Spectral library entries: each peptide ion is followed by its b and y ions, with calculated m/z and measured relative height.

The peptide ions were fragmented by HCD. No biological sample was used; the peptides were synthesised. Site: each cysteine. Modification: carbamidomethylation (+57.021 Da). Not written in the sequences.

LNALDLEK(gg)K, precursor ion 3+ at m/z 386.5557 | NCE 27
147.113 / 1300 <y1+>
195.129 / 100 <y2++>
228.134 / 6801 <b2+>
299.171 / 6098 <b3+>
316.192 / 700 <y4++>
373.706 / 500 <y5++>
389.251 / 6498 <y2+>
412.255 / 600 <b4+>
430.248 / 1300 <y6++>
465.766 / 1400 <y7++>
518.293 / 5200 <y3+>
527.282 / 2099 <b5+>
631.377 / 3999 <y4+>
640.366 / 200 <b6+>
746.404 / 9999 <y5+>
859.488 / 3100 <y6+>
930.525 / 700 <y7+>

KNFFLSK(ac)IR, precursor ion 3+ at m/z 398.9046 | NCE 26
175.119 / 900 <y1+>
229.658 / 300 <y3++>
243.145 / 500 <b2+>
273.174 / 800 <y4++>
288.203 / 2099 <y2+>
390.214 / 1500 <b3+>
458.309 / 2500 <y3+>
537.282 / 3999 <b4+>
545.341 / 9999 <y4+>
650.366 / 900 <b5+>
658.425 / 1300 <y5+>

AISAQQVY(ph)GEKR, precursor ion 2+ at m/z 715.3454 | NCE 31
175.119 / 2300 <y1+>
185.128 / 3000 <b2+>
272.160 / 2199 <b3+>
303.214 / 2199 <y2+>
343.198 / 800 <b4+>
416.192 / 200 <y6++>
432.257 / 200 <y3+>
471.256 / 700 <b5+>
480.221 / 600 <y7++>
489.278 / 2199 <y4+>
544.250 / 1200 <y8++>
579.769 / 3100 <y9++>
599.315 / 600 <b6+>
623.285 / 9999 <y10++>
679.827 / 1000 <y11++>
698.383 / 300 <b7+>
732.308 / 6098 <y5+>
831.376 / 5497 <y6+>
941.413 / 1899 <b8+>
959.435 / 2199 <y7+>
1087.493 / 1000 <y8+>
1127.477 / 100 <b10+>
1158.530 / 1500 <y9+>
1245.562 / 4199 <y10+>

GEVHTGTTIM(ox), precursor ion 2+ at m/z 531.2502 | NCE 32
166.053 / 9999 <y1+>
187.071 / 300 <b2+>
279.137 / 1200 <y2+>
423.199 / 1200 <b4+>
481.233 / 100 <y4+>
524.246 / 1100 <b5+>
581.268 / 400 <b6+>
682.315 / 600 <b7+>
783.363 / 1500 <b8+>
896.447 / 700 <b9+>

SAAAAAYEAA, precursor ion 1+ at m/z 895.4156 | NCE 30
230.114 / 3501 <b3+>
301.151 / 7099 <b4+>
372.188 / 9999 <b5+>
443.225 / 6498 <b6+>
606.288 / 1500 <b7+>

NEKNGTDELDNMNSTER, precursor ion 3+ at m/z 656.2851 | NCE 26
175.119 / 1100 <y1+>
244.093 / 2199 <b2+>
303.646 / 200 <y5++>
304.162 / 700 <y2+>
369.166 / 400 <y6++>
372.188 / 200 <b3+>
380.167 / 400 <b7++>
405.209 / 1000 <y3+>
426.187 / 400 <y7++>
444.688 / 2800 <b8++>
483.701 / 300 <y8++>
486.231 / 300 <b4+>
492.241 / 3899 <y4+>
501.230 / 1400 <b9++>
540.243 / 1100 <y9++>
558.744 / 2400 <b10++>
606.284 / 9999 <y5+>
615.765 / 1800 <b11++>
644.300 / 800 <b6+>
681.286 / 2099 <b12++>
737.325 / 3701 <y6+>
759.327 / 1100 <b7+>
781.823 / 300 <b14++>
832.347 / 400 <b15++>
851.368 / 4699 <y7+>
862.381 / 1200 <y15++>
888.369 / 5400 <b8+>
926.903 / 300 <y16++>
966.395 / 6201 <y8+>
1001.453 / 900 <b9+>
1079.479 / 400 <y9+>
1116.480 / 1200 <b10+>
1230.523 / 500 <b11+>

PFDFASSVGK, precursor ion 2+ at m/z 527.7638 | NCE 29
147.113 / 600 <y1+>
204.134 / 2199 <y2+>
245.128 / 2600 <b2+>
303.203 / 700 <y3+>
360.155 / 3300 <b3+>
390.235 / 900 <y4+>
477.267 / 1500 <y5+>
479.237 / 600 <y9++>
507.224 / 500 <b4+>
548.304 / 1899 <y6+>
578.261 / 400 <b5+>
665.293 / 300 <b6+>
695.372 / 2900 <y7+>
752.325 / 200 <b7+>
810.399 / 9999 <y8+>
957.468 / 7299 <y9+>

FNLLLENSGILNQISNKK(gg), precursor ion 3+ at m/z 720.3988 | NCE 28
261.156 / 700 <y1+>
262.119 / 9999 <b2+>
375.203 / 5898 <b3+>
389.251 / 1300 <y2+>
488.287 / 1999 <b4+>
503.294 / 1400 <y3+>
529.801 / 700 <y8++>
590.326 / 8300 <y4+>
601.371 / 1000 <b5+>
658.370 / 1300 <y11++>
703.410 / 3798 <y5+>
715.392 / 2900 <y12++>
730.413 / 700 <b6+>
779.913 / 4399 <y13++>
831.468 / 1500 <y6+>
836.455 / 7997 <y14++>
892.997 / 5497 <y15++>
945.511 / 4899 <y7+>
949.539 / 3401 <y16++>
988.510 / 1400 <b9+>
1006.560 / 700 <y17++>
1058.595 / 2900 <y8+>
1101.594 / 1600 <b10+>
1214.678 / 600 <b11+>
1228.701 / 1200 <y10+>

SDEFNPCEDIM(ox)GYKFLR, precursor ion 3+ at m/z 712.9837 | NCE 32
175.119 / 1000 <y1+>
203.066 / 3899 <b2+>
288.203 / 500 <y2+>
332.109 / 3999 <b3+>
435.271 / 1100 <y3+>
465.747 / 100 <y7++>
479.177 / 700 <b4+>
522.289 / 400 <y8++>
563.366 / 800 <y4+>
579.802 / 500 <y9++>
593.220 / 400 <b5+>
644.324 / 600 <y10++>
724.339 / 1800 <y11++>
726.430 / 200 <y5+>
772.865 / 9999 <y12++>
783.451 / 1600 <y6+>
829.887 / 1500 <y13++>
903.421 / 400 <y14++>
930.487 / 1000 <y7+>
967.942 / 100 <y15++>
1043.571 / 600 <y8+>
1158.598 / 600 <y9+>
1287.640 / 600 <y10+>
1447.671 / 100 <y11+>
1544.724 / 100 <y12+>

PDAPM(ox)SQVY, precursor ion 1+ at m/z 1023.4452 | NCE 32
213.087 / 1899 <b2+>
281.150 / 700 <y2+>
284.124 / 4799 <b3+>
381.177 / 2600 <b4+>
496.240 / 800 <y4+>
528.212 / 6498 <b5+>
615.244 / 2300 <b6+>
740.328 / 9999 <y6+>
743.303 / 7900 <b7+>
811.365 / 1700 <y7+>
842.371 / 5400 <b8+>

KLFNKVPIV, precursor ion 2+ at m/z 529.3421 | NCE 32
118.086 / 3054 <y1+>
231.170 / 1666 <y2+>
242.186 / 1666 <b2+>
328.223 / 9301 <y3+>
365.734 / 1111 <b6++>
389.255 / 833 <b3+>
414.261 / 6525 <b7++>
427.292 / 833 <y4+>
470.803 / 5138 <b8++>
503.298 / 2222 <b4+>
631.393 / 2637 <b5+>
669.429 / 694 <y6+>
730.461 / 9999 <b6+>
816.498 / 1805 <y7+>
929.582 / 555 <y8+>
940.598 / 972 <b8+>

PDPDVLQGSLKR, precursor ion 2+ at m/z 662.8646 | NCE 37
175.119 / 3798 <y1+>
213.087 / 9999 <b2+>
303.214 / 400 <y2+>
344.709 / 200 <y6++>
401.251 / 300 <y7++>
416.298 / 400 <y3+>
425.167 / 1000 <b4+>
450.785 / 400 <y8++>
503.330 / 600 <y4+>
508.298 / 200 <y9++>
524.235 / 400 <b5+>
556.825 / 3300 <y10++>
560.352 / 5097 <y5+>
614.338 / 300 <y11++>
688.410 / 6201 <y6+>
801.494 / 7699 <y7+>
900.562 / 3999 <y8+>
1015.589 / 2600 <y9+>
1112.642 / 5200 <y10+>
1227.669 / 700 <y11+>

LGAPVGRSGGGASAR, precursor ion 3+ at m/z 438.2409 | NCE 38
171.113 / 7099 <b2+>
175.119 / 2900 <y1+>
242.150 / 500 <b3+>
246.156 / 300 <y2+>
333.188 / 400 <y3+>
404.225 / 200 <y4+>
409.715 / 200 <y9++>
438.226 / 6498 <y10++>
461.247 / 300 <y5+>
487.760 / 9999 <y11++>
518.268 / 600 <y6+>
536.286 / 9398 <y12++>
571.805 / 1600 <y13++>
575.290 / 1200 <y7+>
600.316 / 8300 <y14++>
662.322 / 2700 <y8+>
818.423 / 100 <y9+>